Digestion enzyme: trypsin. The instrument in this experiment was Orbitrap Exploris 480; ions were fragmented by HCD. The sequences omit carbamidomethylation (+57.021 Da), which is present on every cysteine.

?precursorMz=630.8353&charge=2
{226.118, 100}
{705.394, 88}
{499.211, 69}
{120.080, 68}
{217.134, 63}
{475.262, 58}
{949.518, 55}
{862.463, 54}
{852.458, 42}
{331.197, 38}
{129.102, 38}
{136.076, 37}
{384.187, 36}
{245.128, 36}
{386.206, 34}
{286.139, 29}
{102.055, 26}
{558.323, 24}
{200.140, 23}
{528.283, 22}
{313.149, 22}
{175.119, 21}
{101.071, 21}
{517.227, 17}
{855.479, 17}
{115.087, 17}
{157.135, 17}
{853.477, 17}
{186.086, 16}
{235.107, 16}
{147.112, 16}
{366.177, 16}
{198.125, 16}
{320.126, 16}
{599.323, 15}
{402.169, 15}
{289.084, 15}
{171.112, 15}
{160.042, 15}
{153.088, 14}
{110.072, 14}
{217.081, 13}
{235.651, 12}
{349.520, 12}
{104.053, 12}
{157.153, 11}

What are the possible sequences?
(-17.03)-QSIPFFLNPSK
Estimated probability: 0.99

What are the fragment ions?
| m/z | ion |
|---|---|
| 101.07 | immonium Q |
| 120.08 | immonium F |
| 129.10 | y1-H2O |
| 147.11 | y1 |
| 331.20 | y3 |
| 475.26 | y8 2+ |
| 558.32 | y5 |
| 705.39 | y6 |
| 852.46 | y7 |
| 949.52 | y8 |

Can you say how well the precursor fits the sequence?
theoretical_mz=630.8348; error=+0.8 ppm.

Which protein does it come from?
2-oxoglutarate-dependent ethylene/succinate-forming enzyme (pRL120173, Q1M4T5, Rhizobium johnstonii), residues 277 to 287 (shared; other genes: 1).

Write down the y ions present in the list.
y1, y3, y5, y6, y7 and y8.

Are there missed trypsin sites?
None present.